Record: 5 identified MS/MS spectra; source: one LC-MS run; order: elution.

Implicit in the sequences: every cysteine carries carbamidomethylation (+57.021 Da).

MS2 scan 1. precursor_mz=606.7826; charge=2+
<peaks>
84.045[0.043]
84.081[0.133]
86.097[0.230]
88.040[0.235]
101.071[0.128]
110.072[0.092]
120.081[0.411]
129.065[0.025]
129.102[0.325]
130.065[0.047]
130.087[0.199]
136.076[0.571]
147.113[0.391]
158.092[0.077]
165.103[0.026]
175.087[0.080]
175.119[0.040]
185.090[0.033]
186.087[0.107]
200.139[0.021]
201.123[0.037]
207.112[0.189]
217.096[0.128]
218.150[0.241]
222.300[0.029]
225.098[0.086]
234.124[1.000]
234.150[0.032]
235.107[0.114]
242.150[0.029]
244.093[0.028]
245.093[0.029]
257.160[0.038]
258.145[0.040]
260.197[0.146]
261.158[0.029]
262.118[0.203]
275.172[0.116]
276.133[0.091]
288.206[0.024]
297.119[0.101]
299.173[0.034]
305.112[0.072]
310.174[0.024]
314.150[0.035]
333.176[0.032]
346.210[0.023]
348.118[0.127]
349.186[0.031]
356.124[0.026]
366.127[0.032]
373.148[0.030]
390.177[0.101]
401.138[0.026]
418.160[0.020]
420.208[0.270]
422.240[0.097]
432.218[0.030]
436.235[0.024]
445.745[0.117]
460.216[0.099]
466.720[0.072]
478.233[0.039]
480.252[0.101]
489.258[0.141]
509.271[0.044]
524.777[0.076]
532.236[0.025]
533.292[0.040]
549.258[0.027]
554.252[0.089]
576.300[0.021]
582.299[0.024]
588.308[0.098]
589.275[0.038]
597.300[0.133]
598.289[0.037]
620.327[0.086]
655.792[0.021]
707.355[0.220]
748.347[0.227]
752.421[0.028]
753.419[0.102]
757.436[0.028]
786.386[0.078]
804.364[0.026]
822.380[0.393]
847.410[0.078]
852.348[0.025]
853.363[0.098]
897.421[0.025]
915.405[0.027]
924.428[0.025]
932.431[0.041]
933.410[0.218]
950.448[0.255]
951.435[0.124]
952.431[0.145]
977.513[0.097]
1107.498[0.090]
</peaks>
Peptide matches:
* NFQDSSISDAK at M+1, 99%
Theoretical neutral mass: 1210.5466 Da | Bonds covered: 10 of 10 | From protein: Fimbrin (PSYICH_LOCUS4204, A0A9P0CKT6) | Observed mass: 1211.551 Da (M+1 peak) | Order taken from the database: none
Annotation: {"a2": 234.124, "immonium F": 120.081, "y8": 822.380, "y1": 147.113, "y1-H2O": 129.102, "y4": 420.208, "y9": 950.448, "y2": 218.150, "immonium D": 88.040, "immonium L/I": 86.097, "y7": 707.355, "y9-NH3": 933.410, "b2": 262.118, "y1-NH3": 130.087, "immonium K-NH3": 84.081, "immonium Q": 101.071, "b3": 390.177, "internal FQ": 276.133, "y6": 620.327, "y9-H2O++": 466.720, "immonium Q-NH3": 84.045, "y9-H2O": 932.431, "y5-H2O++": 258.145, "y5": 533.292, "y2-NH3": 201.123, "y3": 333.176, "b3-NH3": 373.148, "b2-NH3": 245.093, "internal QD": 244.093, "y10++": 549.258, "y8-H2O": 804.364, "y2-H2O": 200.139, "internal QDSS": 418.160}

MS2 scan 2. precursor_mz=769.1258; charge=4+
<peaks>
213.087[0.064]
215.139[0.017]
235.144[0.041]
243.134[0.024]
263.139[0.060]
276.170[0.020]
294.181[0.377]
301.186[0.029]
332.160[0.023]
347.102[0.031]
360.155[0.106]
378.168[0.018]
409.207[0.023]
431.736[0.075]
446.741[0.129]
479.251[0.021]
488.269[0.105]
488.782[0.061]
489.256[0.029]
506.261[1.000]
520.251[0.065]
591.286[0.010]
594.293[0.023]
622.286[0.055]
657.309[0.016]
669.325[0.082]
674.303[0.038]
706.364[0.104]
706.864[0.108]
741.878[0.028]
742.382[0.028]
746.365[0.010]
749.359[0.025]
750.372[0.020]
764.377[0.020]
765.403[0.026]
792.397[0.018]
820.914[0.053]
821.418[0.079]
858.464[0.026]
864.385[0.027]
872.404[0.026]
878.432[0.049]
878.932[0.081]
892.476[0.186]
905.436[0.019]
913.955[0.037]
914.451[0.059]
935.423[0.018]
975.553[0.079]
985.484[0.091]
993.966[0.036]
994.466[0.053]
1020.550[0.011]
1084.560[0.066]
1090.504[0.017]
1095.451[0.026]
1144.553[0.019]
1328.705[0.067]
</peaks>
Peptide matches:
* GFGFGHAPTLVCADGTAPAVHDPRPNSGHK at M+3, 90%
Theoretical neutral mass: 3069.4628 Da | Bonds covered: 12 of 29 | From protein: LIM zinc-binding domain-containing protein (PSYICH_LOCUS7590, A0A9P0CQ77) | Observed mass: 3072.474 Da (M+3 peak) | Order taken from the database: G1-A7, P8-T9, P18-V20, H21-D22, P23-K30
Annotation: {"y8": 892.476, "y8++": 446.741, "y13++ isotope": 706.864, "y13++": 706.364, "b10": 985.484, "y17++ isotope": 878.932, "y16++ isotope": 821.418, "b11": 1084.560, "internal PAVHD": 520.251, "y18++ isotope": 914.451, "y6-NH3": 622.286, "y19++ isotope": 994.466, "y16++": 820.914, "y17++": 878.432, "b7": 674.303, "y18++": 913.955, "y19++": 993.966, "internal CAD": 347.102, "y14++ isotope": 742.382, "y14++": 741.878, "b9": 872.404, "y10": 1144.553, "b19-H2O++": 905.436, "y15++": 792.397}

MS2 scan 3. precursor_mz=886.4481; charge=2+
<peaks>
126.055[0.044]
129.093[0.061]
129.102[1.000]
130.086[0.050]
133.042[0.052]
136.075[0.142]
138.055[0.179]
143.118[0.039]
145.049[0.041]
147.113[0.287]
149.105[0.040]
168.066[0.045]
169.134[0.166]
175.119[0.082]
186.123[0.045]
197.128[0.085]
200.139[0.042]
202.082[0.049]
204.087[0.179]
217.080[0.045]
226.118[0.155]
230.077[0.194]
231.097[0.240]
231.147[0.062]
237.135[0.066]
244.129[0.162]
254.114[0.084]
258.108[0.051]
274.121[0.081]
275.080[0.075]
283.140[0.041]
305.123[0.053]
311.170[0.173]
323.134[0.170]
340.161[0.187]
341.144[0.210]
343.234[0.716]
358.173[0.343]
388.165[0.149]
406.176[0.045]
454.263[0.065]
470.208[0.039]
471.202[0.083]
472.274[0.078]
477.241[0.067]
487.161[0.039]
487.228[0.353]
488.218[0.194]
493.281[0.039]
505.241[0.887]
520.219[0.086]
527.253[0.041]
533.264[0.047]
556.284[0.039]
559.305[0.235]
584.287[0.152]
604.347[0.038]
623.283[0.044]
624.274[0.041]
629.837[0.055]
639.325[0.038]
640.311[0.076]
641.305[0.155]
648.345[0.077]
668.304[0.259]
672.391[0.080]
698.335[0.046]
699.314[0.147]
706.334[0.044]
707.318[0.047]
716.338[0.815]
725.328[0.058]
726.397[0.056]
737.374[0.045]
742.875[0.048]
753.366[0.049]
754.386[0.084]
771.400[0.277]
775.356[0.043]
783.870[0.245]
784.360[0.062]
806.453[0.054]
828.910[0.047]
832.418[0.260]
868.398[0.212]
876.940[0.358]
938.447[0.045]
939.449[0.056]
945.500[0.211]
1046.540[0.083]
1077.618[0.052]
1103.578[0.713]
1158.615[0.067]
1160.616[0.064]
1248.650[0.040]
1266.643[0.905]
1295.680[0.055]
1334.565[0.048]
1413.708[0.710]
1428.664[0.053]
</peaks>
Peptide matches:
* NDKFYGTLCISEPVK at M+1, 90%
Theoretical neutral mass: 1769.8658 Da | Bonds covered: 13 of 14 | From protein: Uncharacterized protein (PSYICH_LOCUS9059, A0A9P0CU43) | Observed mass: 1770.882 Da (M+1 peak) | Order taken from the database: P13-V14
Annotation: {"y1-H2O": 129.102, "y11": 1266.643, "b4": 505.241, "y3": 343.234, "y10": 1103.578, "y12": 1413.708, "precursor-H2O++": 876.940, "b4-H2O": 487.228, "b3": 358.173, "y1": 147.113, "y13++": 771.400, "y7": 832.418, "b5": 668.304, "y5": 559.305, "y8": 945.500, "b3-NH3": 341.144, "b2": 230.077, "b4-NH3": 488.218, "b3-H2O": 340.161, "internal PV-CO": 169.134, "internal DK": 244.129, "b11-H2O++": 641.305, "immonium Y": 136.075, "internal PV": 197.128, "y9": 1046.540, "internal LC": 274.121, "y6": 672.391, "y4": 472.274, "a5": 640.311, "a4": 477.241, "y4-H2O": 454.263, "b6": 725.328, "b8": 939.449, "b12": 1428.664, "immonium C(cam)": 133.042, "y1-NH3": 130.086, "a2": 202.082, "y14++": 828.910, "b6-H2O": 707.318, "internal SE": 217.080, "y11-H2O": 1248.650}

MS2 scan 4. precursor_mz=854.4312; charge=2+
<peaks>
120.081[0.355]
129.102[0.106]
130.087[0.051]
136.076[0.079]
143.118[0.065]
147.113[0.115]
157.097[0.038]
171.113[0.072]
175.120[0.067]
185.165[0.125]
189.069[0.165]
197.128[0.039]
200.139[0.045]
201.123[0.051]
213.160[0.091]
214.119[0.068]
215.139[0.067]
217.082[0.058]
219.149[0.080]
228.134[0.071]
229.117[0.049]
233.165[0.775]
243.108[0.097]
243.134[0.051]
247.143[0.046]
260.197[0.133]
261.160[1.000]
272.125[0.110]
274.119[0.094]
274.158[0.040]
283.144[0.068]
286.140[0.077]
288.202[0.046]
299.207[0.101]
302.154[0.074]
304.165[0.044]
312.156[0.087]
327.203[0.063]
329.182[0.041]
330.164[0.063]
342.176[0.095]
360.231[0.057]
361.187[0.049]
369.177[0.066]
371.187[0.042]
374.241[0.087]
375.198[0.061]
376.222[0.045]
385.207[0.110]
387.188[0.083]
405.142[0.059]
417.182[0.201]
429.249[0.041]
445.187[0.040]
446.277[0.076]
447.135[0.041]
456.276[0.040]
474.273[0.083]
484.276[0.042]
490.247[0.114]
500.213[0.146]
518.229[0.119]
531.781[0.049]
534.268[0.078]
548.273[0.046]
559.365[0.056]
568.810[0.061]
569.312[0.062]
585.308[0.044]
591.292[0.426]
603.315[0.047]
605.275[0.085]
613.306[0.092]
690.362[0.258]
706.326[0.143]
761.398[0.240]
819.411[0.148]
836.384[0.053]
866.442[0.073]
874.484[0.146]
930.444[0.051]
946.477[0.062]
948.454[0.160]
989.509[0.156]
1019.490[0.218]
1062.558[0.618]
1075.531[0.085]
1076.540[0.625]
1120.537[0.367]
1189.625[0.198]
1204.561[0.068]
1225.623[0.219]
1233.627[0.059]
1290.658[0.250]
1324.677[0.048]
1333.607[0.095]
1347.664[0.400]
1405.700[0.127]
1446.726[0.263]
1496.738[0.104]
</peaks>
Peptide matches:
* MGIDTISDLAVGCNLK at M+1, 99%
Theoretical neutral mass: 1705.8379 Da | Bonds covered: 14 of 15 | From protein: Glucose-methanol-choline oxidoreductase N-terminal domain-containing protein (PSYICH_LOCUS8376, A0A9P0CWK8) | Observed mass: 1706.848 Da (M+1 peak) | Order taken from the database: M1-G2
Annotation: {"y10": 1076.540, "y5": 591.292, "y6": 690.362, "y12": 1290.658, "y7": 761.398, "b4": 417.182, "y11": 1189.625, "b2": 189.069, "y9": 989.509, "b5-H2O": 500.213, "y8": 874.484, "y2": 260.197, "y13": 1405.700, "b5": 518.229, "y1": 147.113, "y1-H2O": 129.102, "b13": 1333.607, "b6-H2O": 613.306, "internal IDT-H2O": 312.156, "y3": 374.241, "internal GIDT": 387.188, "y4": 534.268, "internal GID": 286.140, "b3": 302.154, "internal AVG": 228.134, "internal IDT": 330.164, "y1-NH3": 130.087, "a3": 274.158, "internal GCNL": 445.187}

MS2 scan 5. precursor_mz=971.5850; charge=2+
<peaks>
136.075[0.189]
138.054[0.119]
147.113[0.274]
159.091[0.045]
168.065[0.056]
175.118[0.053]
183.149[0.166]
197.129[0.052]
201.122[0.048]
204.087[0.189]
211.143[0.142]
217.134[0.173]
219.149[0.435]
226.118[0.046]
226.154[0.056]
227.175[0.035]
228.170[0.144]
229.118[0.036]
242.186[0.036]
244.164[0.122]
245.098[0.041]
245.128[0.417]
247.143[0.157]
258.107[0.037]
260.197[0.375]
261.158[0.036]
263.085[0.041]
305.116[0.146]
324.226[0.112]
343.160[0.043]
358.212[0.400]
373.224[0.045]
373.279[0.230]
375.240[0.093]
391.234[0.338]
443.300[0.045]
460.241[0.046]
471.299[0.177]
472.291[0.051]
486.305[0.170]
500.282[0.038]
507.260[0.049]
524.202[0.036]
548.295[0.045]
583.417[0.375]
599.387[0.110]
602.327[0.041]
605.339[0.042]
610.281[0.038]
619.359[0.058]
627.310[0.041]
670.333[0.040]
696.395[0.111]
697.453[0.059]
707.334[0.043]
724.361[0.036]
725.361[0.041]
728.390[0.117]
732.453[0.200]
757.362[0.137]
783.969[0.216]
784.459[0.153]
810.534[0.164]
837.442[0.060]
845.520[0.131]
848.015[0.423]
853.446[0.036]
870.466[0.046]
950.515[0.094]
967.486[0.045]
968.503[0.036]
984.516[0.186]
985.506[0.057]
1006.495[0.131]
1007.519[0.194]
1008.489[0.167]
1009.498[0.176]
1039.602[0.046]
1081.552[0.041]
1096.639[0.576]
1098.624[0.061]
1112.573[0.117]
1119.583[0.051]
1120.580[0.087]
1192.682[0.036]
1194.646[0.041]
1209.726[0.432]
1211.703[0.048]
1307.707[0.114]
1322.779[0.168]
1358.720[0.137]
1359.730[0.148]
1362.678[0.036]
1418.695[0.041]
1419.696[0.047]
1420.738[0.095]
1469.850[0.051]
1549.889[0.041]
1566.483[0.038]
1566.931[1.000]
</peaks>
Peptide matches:
* FVKPFIIGNDLNPIIIK at M+1, 99%
Theoretical neutral mass: 1940.1499 Da | Bonds covered: 14 of 16 | From protein: non-specific serine/threonine protein kinase (PSYICH_LOCUS4557, A0A9P0CR31) | Observed mass: 1941.155 Da (M+1 peak) | Order taken from the database: F1-V2, N9-D10
Annotation: {"y14": 1566.931, "y10": 1096.639, "a2": 219.149, "y11": 1209.726, "y15++": 848.015, "internal PF": 245.128, "b3-NH3": 358.212, "y5": 583.417, "y2": 260.197, "y1": 147.113, "y3": 373.279, "y14++": 783.969, "b6": 732.453, "internal PFII": 471.299, "internal PF-CO": 217.134, "internal KPFI": 486.305, "y12": 1322.779, "internal PI-CO": 183.149, "y7": 810.534, "b2": 247.143, "b12 isotope": 1359.730, "internal VK": 228.170, "internal PI": 211.143, "b12": 1358.720, "b7": 845.520, "b13++": 728.390, "internal PII": 324.226, "b3": 375.240, "y6": 697.453, "b5": 619.359, "internal KP": 226.154, "y13": 1469.850, "b4": 472.291, "internal DL-CO": 201.122, "y9": 1039.602, "internal KPF": 373.224, "internal NDL": 343.160, "b5-NH3": 602.327, "y14-NH3": 1549.889, "b9-NH3++": 500.282, "y2-H2O": 242.186, "internal FI": 261.158, "y11-NH3": 1192.682, "internal DL": 229.118, "internal II": 227.175}

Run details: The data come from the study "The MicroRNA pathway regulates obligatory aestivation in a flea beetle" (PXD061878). Derived from Psylliodes chrysocephalus. Experimental condition: material: whole body, adult females (pool of 4). The digestion used trypsin. The instrument in this experiment was Q Exactive; ions were fragmented by HCD.